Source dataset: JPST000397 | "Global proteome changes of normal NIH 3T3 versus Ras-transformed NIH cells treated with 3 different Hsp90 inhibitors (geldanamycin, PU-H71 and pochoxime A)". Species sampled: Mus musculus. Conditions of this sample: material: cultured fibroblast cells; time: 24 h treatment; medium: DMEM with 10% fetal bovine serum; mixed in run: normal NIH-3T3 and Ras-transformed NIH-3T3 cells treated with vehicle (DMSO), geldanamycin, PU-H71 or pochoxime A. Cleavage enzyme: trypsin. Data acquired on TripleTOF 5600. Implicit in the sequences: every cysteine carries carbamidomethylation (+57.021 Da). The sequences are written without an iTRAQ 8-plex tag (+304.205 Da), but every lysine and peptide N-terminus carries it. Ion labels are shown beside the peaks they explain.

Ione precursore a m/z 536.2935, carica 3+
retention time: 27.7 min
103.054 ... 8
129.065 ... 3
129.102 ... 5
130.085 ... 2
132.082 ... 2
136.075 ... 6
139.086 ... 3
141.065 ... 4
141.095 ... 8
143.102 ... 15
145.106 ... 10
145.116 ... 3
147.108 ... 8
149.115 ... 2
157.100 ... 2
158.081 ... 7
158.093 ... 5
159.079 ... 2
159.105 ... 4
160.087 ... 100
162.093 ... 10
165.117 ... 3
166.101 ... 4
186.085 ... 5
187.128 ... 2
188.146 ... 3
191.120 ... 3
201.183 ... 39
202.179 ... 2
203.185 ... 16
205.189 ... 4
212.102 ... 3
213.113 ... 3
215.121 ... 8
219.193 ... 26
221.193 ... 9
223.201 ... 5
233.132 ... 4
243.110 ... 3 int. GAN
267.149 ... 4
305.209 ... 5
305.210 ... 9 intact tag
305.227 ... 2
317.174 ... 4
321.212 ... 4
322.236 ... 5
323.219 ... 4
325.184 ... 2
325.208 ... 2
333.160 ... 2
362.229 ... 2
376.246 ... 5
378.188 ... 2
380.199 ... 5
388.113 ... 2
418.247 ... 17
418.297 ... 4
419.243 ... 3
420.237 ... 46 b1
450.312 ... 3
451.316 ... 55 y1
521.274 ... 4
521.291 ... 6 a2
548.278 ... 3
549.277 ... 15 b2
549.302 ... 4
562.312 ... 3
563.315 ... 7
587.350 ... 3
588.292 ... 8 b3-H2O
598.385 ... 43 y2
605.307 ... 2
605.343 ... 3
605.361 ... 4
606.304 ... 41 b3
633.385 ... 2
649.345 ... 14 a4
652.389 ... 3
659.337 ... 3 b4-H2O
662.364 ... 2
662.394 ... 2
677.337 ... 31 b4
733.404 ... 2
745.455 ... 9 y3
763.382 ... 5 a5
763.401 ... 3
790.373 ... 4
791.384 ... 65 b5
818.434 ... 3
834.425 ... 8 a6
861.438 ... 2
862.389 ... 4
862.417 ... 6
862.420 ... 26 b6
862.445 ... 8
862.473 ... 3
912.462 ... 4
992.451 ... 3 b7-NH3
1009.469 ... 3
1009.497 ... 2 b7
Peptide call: DEGANAFFK (high, 99%)
Chemical formula: C59[13C]14H111N17[15N]2O21
Theoretical neutral mass: 1605.8612 Da
Mass error: -1.6 ppm
Intensity explained: 43%
Cleavages seen: 8 of 8
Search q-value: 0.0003
Species: Mus musculus
Observed mass: 1605.859 Da